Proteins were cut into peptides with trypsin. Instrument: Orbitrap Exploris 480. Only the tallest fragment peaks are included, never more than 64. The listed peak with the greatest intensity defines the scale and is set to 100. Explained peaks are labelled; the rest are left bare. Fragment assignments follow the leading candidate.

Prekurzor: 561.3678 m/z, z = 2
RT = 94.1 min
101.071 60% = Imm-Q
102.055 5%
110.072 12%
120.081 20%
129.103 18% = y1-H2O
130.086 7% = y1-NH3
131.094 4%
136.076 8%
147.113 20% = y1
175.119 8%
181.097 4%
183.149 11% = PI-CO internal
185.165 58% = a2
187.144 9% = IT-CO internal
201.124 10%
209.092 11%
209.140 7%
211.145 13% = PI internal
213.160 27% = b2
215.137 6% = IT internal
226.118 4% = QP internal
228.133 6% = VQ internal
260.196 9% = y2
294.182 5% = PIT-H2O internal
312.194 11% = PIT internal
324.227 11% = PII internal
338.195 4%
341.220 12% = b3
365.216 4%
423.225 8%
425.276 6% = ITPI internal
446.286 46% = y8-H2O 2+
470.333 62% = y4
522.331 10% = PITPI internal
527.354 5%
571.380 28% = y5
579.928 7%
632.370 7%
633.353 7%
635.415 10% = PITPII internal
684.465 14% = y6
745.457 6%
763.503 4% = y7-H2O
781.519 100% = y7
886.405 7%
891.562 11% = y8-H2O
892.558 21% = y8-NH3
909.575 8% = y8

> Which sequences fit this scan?
LVQPITPIIK
Confidence: 0.99
Runners-up: nothing close